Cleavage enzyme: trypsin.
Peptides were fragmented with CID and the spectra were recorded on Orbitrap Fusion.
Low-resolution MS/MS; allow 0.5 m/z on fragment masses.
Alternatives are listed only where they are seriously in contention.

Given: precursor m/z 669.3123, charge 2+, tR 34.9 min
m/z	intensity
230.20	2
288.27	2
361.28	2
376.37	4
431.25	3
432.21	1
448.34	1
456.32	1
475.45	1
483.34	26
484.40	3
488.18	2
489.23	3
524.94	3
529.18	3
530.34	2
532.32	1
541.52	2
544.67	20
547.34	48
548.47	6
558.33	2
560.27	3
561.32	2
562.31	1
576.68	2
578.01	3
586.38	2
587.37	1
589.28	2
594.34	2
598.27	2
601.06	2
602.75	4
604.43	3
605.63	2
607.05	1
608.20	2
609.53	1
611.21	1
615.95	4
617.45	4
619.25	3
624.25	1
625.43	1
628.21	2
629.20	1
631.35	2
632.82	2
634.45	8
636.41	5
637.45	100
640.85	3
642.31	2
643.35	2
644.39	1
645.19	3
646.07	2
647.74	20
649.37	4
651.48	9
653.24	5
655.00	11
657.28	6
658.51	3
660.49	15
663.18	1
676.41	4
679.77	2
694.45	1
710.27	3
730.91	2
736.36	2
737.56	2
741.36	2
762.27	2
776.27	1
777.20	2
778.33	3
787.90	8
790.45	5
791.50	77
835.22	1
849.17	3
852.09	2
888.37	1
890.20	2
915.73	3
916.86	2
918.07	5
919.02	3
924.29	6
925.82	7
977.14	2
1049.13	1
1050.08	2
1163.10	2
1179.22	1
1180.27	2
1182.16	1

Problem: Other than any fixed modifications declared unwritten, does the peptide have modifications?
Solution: The answer is yes: a TMT 6/10/11-plex tag on the N-terminus and oxidation on M6.

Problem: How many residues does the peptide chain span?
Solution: The peptide is 9 residues long.

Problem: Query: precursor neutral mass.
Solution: In daltons, 1336.610, from (m/z − 1.00728) × 2.

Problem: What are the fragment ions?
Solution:
791.50	y_7
489.23	y_8²⁺ +W
676.41	b_3 +(tmt)-MWE
547.34	y_5 or b_2
660.49	precursor-H2O²⁺

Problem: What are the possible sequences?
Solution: (tmt)-MWEDPM(ox)GAR
ID confidence: 90%

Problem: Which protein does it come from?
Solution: A-kinase anchor protein 8-like (AKAP8L, Q9ULX6), residues 200 to 208.

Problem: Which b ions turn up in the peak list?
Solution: b3.